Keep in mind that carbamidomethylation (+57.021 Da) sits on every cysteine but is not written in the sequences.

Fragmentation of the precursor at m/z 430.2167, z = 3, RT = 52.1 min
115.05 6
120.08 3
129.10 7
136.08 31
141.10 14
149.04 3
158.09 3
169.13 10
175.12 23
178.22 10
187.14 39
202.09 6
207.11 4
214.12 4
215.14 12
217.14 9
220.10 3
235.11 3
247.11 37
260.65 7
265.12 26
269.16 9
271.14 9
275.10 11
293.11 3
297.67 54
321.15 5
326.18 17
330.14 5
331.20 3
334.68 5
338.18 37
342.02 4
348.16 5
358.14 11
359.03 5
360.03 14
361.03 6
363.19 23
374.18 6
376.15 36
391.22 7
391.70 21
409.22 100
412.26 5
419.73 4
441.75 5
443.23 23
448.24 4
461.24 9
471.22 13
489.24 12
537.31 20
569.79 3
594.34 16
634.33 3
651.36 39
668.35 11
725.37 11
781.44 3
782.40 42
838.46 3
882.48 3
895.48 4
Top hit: EYTLMK(gg)AYR (0.99)
Modifications: a diglycine remnant of ubiquitin on K6; Calculated monoisotopic mass: 1287.6282 Da; Error: +0.1 ppm; From protein: Claudin domain-containing protein 1 (CLDND1, Q9NY35); Location: 243-251; Taxon: Homo sapiens; Order not shown by the fragments: E1-Y2
Identified fragments:
ion	m/z
y3	409.22
y5	782.40
y4	651.36
internal TL-CO	187.14
y2	338.18
b3-H2O	376.15
Imm-Y	136.08
a2	265.12
y1	175.12
y5²⁺	391.70
y4²⁺	326.18
b4-H2O	489.24
internal TL	215.14
b2-H2O	275.10
internal MK(gg)	374.18
y2-NH3	321.15
y6	895.48
internal AY-CO	207.11
y6²⁺	448.24
b2	293.11
y4-NH3	634.33
internal AY	235.11
y1-NH3	158.09

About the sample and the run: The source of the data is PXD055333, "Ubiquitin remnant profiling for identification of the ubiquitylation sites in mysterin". Sampled organism(s): Homo sapiens. Sample conditions: strain: HEK293T; material: cells; genotype: mysterin wild type overexpression; extract: K-ε-GG ubiquitin remnant peptide enrichment. Peptides were produced with trypsin as the protease. Instrument used: Orbitrap Fusion Lumos. Fragmentation used: HCD.